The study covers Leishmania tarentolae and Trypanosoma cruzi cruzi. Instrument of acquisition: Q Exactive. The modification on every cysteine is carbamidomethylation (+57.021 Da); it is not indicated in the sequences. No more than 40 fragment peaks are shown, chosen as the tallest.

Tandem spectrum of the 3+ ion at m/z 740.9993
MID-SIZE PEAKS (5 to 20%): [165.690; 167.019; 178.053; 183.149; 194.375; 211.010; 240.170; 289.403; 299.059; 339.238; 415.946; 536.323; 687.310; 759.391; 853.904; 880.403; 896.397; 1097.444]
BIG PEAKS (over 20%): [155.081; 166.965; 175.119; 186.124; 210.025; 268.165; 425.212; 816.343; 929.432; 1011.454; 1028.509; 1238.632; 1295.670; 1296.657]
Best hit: not identified
Measured neutral mass: 2219.976 Da